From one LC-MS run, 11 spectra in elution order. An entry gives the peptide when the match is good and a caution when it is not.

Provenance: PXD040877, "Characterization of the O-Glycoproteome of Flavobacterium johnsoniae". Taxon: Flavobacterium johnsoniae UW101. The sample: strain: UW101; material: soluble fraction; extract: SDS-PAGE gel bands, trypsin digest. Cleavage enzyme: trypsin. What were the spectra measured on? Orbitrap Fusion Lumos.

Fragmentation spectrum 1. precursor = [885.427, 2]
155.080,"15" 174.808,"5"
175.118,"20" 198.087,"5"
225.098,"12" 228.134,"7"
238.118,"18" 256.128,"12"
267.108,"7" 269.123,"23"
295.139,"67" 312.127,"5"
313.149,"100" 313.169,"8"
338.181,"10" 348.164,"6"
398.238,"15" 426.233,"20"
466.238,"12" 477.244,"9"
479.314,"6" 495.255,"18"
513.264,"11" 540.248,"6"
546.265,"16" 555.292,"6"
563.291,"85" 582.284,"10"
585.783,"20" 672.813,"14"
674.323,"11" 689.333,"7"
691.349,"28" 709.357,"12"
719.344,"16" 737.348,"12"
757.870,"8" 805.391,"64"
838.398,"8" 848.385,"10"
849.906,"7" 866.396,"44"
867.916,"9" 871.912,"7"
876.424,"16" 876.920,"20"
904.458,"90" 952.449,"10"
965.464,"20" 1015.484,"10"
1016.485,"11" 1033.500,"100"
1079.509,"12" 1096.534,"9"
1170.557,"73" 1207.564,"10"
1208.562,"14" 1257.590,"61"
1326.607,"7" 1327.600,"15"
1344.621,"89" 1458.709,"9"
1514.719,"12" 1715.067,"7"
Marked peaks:
175.118: y1
338.181: y2
466.238: y4
563.291: y5
691.349: y6
805.391: y7
904.458: y8
1033.500: y9
1170.557: y10
585.783: y10 2+
1257.590: y11
1344.621: y12
672.813: y12 2+
1514.719: y14
757.870: y14 2+
155.080: b2
256.128: b3
313.149: b4
426.233: b5
513.264: b6
737.348: b8
866.396: b9
965.464: b10
1079.509: b11
1207.564: b12
546.265: y5-NH3
674.323: y6-NH3
1015.484: y9-H2O
1326.607: y12-H2O
1327.600: y12-NH3
238.118: b3-H2O
295.139: b4-H2O
495.255: b6-H2O
582.284: b7-H2O
719.344: b8-H2O
848.385: b9-H2O
228.134: a3
398.238: a5
709.357: a8
838.398: a9
876.424: p-H2O 2+
876.920: p-NH3 2+
225.098: int(SH)
267.108: int(HE)
312.127: int(SSH)
1016.485: y9-H2O isotope
1208.562: b12 isotope
Candidate peptides:
#1 [Delta:H(2)C(2)]-AGTGLSSHEVNQPGAYR (confidence 85%)
From protein: Isoleucine--tRNA ligase (ileS, A5FM29)
Organism: Flavobacterium johnsoniae
Neutral mass: 1768.839 Da

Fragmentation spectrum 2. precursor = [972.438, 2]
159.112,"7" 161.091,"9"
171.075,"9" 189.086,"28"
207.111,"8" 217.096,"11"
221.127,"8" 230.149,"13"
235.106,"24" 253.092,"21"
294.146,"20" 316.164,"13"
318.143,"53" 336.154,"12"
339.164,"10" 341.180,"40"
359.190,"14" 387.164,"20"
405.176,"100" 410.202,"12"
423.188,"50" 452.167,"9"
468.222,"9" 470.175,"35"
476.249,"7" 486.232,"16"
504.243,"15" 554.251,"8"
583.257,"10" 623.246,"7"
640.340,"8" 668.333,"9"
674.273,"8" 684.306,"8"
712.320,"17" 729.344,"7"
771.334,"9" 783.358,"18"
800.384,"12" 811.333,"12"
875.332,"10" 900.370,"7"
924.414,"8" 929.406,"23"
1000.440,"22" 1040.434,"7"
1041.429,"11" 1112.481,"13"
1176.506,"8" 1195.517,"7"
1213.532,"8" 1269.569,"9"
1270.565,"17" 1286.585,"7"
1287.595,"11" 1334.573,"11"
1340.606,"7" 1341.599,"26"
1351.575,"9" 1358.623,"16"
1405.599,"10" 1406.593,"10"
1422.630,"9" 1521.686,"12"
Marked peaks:
294.146: y2
1287.595: y12
387.164: b3
486.232: b4
771.334: b7
929.406: b9
230.149: y2-CH4SO
1269.569: y12-H2O
1270.565: y12-NH3
468.222: b4-H2O
Candidate peptides:
#1 [Acetyl]-NVMVGNNSASVVSDAYM[Oxidation]K (confidence 35%)
Neutral mass: 1942.861 Da

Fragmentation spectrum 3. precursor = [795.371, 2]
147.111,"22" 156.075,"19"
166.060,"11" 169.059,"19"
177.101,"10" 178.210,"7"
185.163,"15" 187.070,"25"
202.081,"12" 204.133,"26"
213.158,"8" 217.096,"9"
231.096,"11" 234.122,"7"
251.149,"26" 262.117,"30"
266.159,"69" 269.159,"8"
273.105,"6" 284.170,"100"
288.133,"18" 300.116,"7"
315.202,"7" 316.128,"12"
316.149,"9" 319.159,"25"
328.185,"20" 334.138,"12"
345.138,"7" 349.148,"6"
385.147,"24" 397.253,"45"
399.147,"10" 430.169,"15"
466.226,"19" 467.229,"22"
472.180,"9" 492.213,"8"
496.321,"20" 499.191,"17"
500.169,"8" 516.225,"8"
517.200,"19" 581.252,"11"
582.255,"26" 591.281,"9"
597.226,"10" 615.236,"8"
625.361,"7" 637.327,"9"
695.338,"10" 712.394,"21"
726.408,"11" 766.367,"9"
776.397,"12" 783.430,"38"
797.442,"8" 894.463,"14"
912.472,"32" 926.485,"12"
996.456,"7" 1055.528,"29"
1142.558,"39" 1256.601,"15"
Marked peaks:
147.111: y1
284.170: y2
397.253: y3
496.321: y4
625.361: y5
712.394: y6
783.430: y7
912.472: y8
1055.528: y9
1142.558: y10
1256.601: y11
187.070: b2
334.138: b3
266.159: y2-H2O
894.463: y8-H2O
169.059: b2-H2O
316.128: b3-H2O
430.169: b4-H2O
517.200: b5-H2O
185.163: int(VI-CO)
202.081: int(NS)
213.158: int(VI)
231.096: int(SE[Methyl])
234.122: int(FN-CO)
251.149: int(IH)
262.117: int(FN)
273.105: int(E[Methyl]E)
316.149: int(SEV)
345.138: int(NSE[Methyl])
349.148: int(FNS)
Candidate peptides:
#1 EGFNSE[Methyl]EASEVIHK (confidence 75%)
#2 EGFNSEE[Methyl]ASEVIHK (confidence 10%)
Same sequence; the site is what is uncertain.
From protein: MotA/TolQ/ExbB proton channel (Fjoh_0493, A5FMP4)
Organism: Flavobacterium johnsoniae
Neutral mass: 1588.727 Da

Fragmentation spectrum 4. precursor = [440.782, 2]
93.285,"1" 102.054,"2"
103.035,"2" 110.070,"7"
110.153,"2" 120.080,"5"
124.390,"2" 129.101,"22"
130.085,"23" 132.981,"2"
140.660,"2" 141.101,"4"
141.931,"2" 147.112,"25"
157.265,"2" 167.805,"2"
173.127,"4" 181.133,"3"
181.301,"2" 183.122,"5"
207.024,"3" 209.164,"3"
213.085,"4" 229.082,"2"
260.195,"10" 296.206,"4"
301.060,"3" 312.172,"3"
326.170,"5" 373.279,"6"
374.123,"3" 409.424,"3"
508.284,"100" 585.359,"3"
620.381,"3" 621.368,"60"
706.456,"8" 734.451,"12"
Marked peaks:
147.112: y1
260.195: y2
373.279: y3
585.359: y5
183.122: b1
296.206: b2
508.284: b4
621.368: b5
734.451: b6
129.101: y1-H2O
130.085: y1-NH3
706.456: a6
213.085: int(PD)
326.170: int(IPD)
Candidate peptides:
#1 [Delta:H(2)C(2)]-RIPDIIK (confidence 85%)
From protein: Candidate alpha-glycosyltransferase Glycosyltransferase family 4 (Fjoh_4580, A5FB42)
Organism: Flavobacterium johnsoniae
Neutral mass: 879.549 Da

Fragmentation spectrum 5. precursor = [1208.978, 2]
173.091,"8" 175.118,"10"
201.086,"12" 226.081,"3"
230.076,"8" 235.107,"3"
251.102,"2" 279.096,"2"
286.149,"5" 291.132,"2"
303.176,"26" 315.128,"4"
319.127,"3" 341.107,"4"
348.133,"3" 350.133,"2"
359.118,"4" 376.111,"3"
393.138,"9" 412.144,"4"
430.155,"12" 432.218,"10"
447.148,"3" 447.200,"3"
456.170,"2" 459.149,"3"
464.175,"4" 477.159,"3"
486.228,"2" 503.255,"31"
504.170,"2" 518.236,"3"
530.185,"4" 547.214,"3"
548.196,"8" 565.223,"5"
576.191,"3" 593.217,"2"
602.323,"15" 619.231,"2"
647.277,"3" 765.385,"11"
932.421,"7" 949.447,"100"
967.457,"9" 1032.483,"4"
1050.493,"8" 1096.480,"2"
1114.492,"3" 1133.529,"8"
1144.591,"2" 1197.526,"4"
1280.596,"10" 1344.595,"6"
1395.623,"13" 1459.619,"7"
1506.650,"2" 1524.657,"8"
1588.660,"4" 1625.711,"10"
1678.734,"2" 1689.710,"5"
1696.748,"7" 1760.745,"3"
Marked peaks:
175.118: y1
303.176: y2
432.218: y3
503.255: y4
602.323: y5
765.385: y6
1114.492: y8
201.086: b2
315.128: b3
430.155: b4
593.217: b5
286.149: y2-NH3
486.228: y4-NH3
1096.480: y8-H2O
1197.526: y9-CH4SO
1344.595: y10-CH4SO
1459.619: y11-CH4SO
1588.660: y12-CH4SO
1689.710: y13-CH4SO
1760.745: y14-CH4SO
412.144: b4-H2O
576.191: b5-NH3
173.091: a2
565.223: a5
341.107: int(END-H2O)
350.133: int(DYA)
359.118: int(END)
393.138: int(NDY)
464.175: int(NDYA)
Candidate peptides:
#1 AENDYATEDFM[Oxidation]M[Dioxidation]WYVAEQR (confidence 45%)
#2 AENDYATEDFM[Oxidation]MW[Dioxidation]YVAEQR (confidence 30%)
#3 AENDYATEDFMM[Dioxidation]W[Oxidation]YVAEQR (confidence 15%)
Same sequence; the site is what is uncertain.
From protein: Ferritin (Fjoh_0690, A5FM49)
Organism: Flavobacterium johnsoniae
Neutral mass: 2415.941 Da

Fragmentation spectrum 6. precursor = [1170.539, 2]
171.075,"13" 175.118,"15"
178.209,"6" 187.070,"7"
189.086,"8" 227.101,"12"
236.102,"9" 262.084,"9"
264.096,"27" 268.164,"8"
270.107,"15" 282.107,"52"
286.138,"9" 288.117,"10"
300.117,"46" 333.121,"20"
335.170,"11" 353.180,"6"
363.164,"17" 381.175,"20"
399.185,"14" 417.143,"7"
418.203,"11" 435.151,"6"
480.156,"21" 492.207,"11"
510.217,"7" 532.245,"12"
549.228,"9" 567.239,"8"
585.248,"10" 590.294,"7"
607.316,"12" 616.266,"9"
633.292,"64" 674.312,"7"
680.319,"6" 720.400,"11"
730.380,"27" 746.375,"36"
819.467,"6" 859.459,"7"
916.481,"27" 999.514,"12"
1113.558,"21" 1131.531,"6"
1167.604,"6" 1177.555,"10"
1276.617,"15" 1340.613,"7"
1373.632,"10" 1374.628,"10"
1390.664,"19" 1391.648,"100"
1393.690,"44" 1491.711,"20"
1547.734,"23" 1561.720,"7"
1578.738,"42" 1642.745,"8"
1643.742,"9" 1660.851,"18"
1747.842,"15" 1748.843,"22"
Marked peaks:
175.118: y1
418.203: y3
532.245: y4
633.292: y5
746.375: y6
859.459: y7
916.481: y8
1177.555: y10
1340.613: y11
1642.745: y14
300.117: b2
399.185: b3
585.248: b5
616.266: y5-NH3
999.514: y9-CH4SO
1113.558: y10-CH4SO
1276.617: y11-CH4SO
1390.664: y12-CH4SO
1491.711: y13-CH4SO
1578.738: y14-CH4SO
1748.843: y16-CH4SO
282.107: b2-H2O
381.175: b3-H2O
510.217: b4-H2O
567.239: b5-H2O
680.319: b6-H2O
286.138: int(VEG)
1643.742: y14 isotope
Candidate peptides:
#1 [Acetyl]-EQVEGISTNYNM[Oxidation]GLITNNER (confidence 75%)
Neutral mass: 2339.063 Da

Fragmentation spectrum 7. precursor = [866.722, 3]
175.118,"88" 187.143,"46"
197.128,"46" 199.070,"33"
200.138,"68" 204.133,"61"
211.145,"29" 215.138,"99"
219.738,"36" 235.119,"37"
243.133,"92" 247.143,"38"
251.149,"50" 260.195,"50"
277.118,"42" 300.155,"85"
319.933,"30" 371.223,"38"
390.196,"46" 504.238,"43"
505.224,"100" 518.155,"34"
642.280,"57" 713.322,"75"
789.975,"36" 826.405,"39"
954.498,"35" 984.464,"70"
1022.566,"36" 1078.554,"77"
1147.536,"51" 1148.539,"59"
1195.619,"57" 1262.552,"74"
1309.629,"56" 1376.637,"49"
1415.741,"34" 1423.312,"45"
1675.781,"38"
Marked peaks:
204.133: y2
390.196: y4
505.224: y5
642.280: y6
713.322: y7
826.405: y8
984.464: y10
1147.536: y11
1262.552: y12
243.133: b2
300.155: b3
215.138: a2
277.118: int(FE)
1148.539: y11 isotope
Candidate peptides:
#1 IEGAGMAFESETIDYGTIAHN[Deamidated]ADGK (confidence 90%)
Elemental formula: C111H168N28O42S
From protein: DUF1573 domain-containing protein (Fjoh_1722, A5FJ62)
Organism: Flavobacterium johnsoniae
Neutral mass: 2597.144 Da

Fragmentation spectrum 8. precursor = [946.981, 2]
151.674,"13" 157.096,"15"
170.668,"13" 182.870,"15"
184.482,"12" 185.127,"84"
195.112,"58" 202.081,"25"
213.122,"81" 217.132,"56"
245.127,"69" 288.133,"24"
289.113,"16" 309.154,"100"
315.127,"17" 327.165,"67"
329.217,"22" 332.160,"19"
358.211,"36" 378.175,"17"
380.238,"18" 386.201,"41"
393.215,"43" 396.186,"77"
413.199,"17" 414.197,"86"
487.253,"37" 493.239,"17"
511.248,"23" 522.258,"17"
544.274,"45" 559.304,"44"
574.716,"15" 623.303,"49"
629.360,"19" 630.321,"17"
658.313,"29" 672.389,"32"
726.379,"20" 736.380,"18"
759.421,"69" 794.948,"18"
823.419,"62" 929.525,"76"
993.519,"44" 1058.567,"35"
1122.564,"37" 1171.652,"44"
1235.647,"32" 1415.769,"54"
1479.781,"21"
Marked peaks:
393.215: y3
522.258: y4
623.303: y5
736.380: y6
823.419: y7
993.519: y9
1122.564: y10
1235.647: y11
1479.781: y13
213.122: b2
327.165: b3
414.197: b4
511.248: b5
658.313: b6
329.217: y3-CH4SO
559.304: y5-CH4SO
672.389: y6-CH4SO
759.421: y7-CH4SO
929.525: y9-CH4SO
1058.567: y10-CH4SO
1171.652: y11-CH4SO
1415.769: y13-CH4SO
195.112: b2-H2O
309.154: b3-H2O
396.186: b4-H2O
493.239: b5-H2O
185.127: a2
386.201: a4
630.321: a6
202.081: int(SN)
217.132: int(PF-CO)
245.127: int(PF)
289.113: int(SNS)
332.160: int(SPF)
358.211: int(PFL)
487.253: int(PFLE)
544.274: int(PFLEG)
Candidate peptides:
#1 [Delta:H(2)C(2)]-VSNSPFLEGISITEM[Oxidation]VK (confidence 90%)
From protein: UspA domain protein (Fjoh_1627, A5FJF6)
Organism: Flavobacterium johnsoniae
Neutral mass: 1891.947 Da

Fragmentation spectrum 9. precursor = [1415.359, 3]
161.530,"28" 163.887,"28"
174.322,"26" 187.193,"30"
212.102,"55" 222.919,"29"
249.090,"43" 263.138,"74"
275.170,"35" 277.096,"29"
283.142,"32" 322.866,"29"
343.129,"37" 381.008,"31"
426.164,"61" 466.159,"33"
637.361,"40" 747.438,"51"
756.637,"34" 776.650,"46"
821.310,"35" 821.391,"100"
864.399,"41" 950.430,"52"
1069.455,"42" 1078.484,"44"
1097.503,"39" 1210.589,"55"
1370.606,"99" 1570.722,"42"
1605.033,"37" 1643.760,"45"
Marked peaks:
821.391: y8
950.430: y9
1097.503: y10
1210.589: y11
1370.606: y12
1570.722: y14
249.090: b2
Candidate peptides:
#1 TM[Oxidation]PYSLLVKPSPNLPNDQSINLYASLC[Carbamidomethyl]LFEGTNVSMGR with an M+1 precursor (confidence 55%)
Neutral mass: 4243.055 Da (M+1 peak)

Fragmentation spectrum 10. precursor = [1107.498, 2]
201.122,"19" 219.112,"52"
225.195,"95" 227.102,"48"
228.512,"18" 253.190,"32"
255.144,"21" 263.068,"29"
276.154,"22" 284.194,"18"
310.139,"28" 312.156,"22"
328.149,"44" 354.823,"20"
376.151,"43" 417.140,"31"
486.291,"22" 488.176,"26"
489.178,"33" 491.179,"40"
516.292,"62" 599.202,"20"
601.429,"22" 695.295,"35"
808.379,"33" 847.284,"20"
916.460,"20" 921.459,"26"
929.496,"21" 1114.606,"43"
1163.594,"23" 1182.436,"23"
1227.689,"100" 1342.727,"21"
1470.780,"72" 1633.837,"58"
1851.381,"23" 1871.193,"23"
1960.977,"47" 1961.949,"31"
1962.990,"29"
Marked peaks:
276.154: y2
695.295: y5
808.379: y6
921.459: y7
1163.594: y9
263.068: b2
376.151: b3
491.179: b4
312.156: b3-CH4SO
Candidate peptides:
#1 M[Oxidation]DLDPYNWEIILNW[Trp->Kynurenin]DEK (confidence 80%)
Neutral mass: 2212.981 Da

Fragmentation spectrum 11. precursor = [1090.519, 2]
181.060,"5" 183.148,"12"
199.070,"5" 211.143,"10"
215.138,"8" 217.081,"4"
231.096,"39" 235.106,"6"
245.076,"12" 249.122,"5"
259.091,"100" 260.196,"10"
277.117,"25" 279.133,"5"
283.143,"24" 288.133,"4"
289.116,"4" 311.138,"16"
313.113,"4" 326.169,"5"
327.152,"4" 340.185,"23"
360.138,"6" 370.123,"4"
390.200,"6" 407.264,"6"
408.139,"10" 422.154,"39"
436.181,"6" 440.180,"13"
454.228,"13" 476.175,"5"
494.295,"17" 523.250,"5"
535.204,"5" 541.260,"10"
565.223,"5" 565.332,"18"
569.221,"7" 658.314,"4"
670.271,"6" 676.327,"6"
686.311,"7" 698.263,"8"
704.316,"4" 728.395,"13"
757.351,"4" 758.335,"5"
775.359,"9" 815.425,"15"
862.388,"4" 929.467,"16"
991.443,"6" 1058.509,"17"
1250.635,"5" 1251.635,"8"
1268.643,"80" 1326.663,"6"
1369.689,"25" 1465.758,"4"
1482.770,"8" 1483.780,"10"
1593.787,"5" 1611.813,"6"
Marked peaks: none made
Candidate peptides: unassigned
Neutral mass: 2179.023 Da